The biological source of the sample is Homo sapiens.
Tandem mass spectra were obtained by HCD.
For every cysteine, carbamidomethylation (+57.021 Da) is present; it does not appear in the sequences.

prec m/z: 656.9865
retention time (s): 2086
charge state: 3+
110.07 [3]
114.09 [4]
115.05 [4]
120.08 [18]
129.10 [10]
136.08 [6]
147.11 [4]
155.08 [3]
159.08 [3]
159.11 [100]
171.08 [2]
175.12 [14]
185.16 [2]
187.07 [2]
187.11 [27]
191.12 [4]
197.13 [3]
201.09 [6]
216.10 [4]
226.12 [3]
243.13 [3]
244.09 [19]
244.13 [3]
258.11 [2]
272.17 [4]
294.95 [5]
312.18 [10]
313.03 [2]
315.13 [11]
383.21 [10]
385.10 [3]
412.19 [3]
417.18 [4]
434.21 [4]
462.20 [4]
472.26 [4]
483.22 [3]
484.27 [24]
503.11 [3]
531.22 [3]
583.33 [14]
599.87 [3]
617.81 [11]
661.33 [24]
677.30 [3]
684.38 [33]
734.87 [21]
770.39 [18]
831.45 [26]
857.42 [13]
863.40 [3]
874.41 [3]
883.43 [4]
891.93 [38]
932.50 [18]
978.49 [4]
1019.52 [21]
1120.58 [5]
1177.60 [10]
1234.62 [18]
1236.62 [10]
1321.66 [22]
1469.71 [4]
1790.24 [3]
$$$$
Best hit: SVGGEAFSGGTSTFTVTAHR
Confidence: near certain
Modified residues: none | Chemical formula: C84H129N25O30 | Monoisotopic mass: 1967.9337 Da | Precursor error: +2.0 ppm | Protein match: Transmembrane protein 25 (TMEM25, Q86YD3) | Species: Homo sapiens | Precursor neutral mass: 1967.938 Da | Order taken from the database: S1-V2, G4-E5
Fragment assignments: a2 159.11, y18(2+) 891.93, y6 684.38, b2 187.11, y7 831.45, y4 484.27, y13(2+) 661.33, y13 1321.66, y14(2+) 734.87, y9 1019.52, GGE internal 244.09, imm F 120.08, y8 932.50, y15(2+) 770.39, y12 1234.62, y1 175.12, y5 583.33, GGEA internal 315.13, y12(2+) 617.81, y2 312.18, y11 1177.60, y3 383.21, EA internal 201.09, y10 1120.58, GGT internal 216.10, y18-NH3(2+) 883.43, GG internal 115.05, GT internal 159.08, y17(2+) 863.40, b6-H2O 483.22, b3-H2O 226.12, b5-H2O 412.19, imm H 110.07, b3 244.13, GE internal 187.07, GEA internal 258.11